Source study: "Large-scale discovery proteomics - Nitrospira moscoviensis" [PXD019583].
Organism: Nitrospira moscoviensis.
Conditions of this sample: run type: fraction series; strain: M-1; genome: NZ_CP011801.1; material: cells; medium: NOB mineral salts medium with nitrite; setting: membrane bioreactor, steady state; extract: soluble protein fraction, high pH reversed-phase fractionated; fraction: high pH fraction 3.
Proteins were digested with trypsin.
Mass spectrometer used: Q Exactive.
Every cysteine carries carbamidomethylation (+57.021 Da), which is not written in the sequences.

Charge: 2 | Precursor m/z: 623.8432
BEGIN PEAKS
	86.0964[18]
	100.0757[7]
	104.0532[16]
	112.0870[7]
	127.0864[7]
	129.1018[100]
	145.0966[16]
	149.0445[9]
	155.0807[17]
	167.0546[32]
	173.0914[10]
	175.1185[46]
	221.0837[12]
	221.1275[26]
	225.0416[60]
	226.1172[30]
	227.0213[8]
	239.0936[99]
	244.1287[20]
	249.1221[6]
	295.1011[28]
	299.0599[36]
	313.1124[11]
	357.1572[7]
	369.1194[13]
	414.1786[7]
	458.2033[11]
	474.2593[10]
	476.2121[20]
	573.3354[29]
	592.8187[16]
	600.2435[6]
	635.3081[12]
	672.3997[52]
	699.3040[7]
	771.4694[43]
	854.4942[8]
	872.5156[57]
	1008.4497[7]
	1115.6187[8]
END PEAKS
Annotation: y1 175.1185, y4 474.2593, y5 573.3354, y6 672.3997, y7 771.4694, y8 872.5156, y10 1115.6187, b4 476.2121, y8-H2O 854.4942, b3-H2O 357.1572, b4-H2O 458.2033, imm M 104.0532, imm R-NH3 112.0870
Top hit: MDKTVVVAVER (99%)
Mods: none
Matched intensity: 34%
Bonds covered: 7 of 10
Species: Nitrospira moscoviensis
Measured neutral mass: 1245.672 Da
Order not fixed by the main ion series: D2-K3, A8-E10